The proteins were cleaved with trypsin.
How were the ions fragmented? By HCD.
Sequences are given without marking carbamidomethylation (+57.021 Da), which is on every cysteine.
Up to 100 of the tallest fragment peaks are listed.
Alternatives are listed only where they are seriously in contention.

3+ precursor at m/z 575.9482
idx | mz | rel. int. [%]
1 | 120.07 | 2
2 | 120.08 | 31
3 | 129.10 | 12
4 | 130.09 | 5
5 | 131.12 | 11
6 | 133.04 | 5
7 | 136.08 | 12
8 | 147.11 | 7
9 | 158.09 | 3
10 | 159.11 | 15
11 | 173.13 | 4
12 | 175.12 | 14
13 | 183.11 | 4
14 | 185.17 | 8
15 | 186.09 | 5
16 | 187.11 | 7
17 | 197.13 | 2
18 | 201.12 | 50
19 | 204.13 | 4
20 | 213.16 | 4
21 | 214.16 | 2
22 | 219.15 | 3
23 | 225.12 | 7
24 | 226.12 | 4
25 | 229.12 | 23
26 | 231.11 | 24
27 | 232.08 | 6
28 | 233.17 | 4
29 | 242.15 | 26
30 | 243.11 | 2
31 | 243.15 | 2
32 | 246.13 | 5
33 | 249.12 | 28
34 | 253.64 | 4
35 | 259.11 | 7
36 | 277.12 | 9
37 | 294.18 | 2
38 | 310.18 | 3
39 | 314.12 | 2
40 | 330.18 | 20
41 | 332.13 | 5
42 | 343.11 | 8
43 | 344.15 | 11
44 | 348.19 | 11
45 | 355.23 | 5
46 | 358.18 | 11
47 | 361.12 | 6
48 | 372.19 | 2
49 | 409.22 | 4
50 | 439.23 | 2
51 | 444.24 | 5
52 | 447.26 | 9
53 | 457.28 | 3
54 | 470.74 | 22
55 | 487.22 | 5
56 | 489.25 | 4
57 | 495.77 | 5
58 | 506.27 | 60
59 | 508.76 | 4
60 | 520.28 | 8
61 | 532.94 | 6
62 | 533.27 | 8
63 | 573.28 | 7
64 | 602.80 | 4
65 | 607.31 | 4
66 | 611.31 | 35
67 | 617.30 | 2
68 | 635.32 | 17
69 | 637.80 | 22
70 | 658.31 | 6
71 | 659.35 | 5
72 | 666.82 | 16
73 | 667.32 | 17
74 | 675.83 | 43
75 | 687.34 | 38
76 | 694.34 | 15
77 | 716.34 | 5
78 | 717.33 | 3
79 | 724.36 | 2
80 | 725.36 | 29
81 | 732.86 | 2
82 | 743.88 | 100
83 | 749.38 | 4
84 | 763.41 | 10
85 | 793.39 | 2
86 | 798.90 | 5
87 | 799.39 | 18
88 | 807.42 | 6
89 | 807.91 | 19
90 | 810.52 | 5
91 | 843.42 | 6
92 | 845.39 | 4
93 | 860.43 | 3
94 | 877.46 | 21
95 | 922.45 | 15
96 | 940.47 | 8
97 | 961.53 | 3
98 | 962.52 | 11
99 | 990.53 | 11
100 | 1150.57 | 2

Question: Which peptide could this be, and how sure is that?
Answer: EFVEACLNKEPSFR - very strong, 99%

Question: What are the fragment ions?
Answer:
| m/z | ion |
|---|---|
| 506.27 | y4 |
| 675.83 | y11^2 |
| 611.31 | y10^2 |
| 120.08 | F immonium |
| 725.36 | y12^2 |
| 249.12 | a2 |
| 877.46 | y7 |
| 667.32 | y11-17^2 |
| 635.32 | y5 |
| 666.82 | y11-18^2 |
| 175.12 | y1 |
| 990.53 | y8 |
| 348.19 | a3 |
| 358.18 | b3-18 |
| 763.41 | y6 |
| 277.12 | b2 |
| 343.11 | internal EAC-18 |
| 259.11 | b2-18 |
| 361.12 | internal EAC |
| 133.04 | C(cam) immonium |
| 495.77 | y8^2 |
| 798.90 | y13^2 |
| 487.22 | b4-18 |
| 602.80 | y10-17^2 |
| 409.22 | y3 |
| 489.25 | y4-17 |
| 253.64 | y4^2 |
| 860.43 | y7-17 |
| 158.09 | y1-17 |
| 617.30 | y5-18 |
| 1150.57 | y9 |
| 439.23 | y7^2 |
| 372.19 | internal NKE |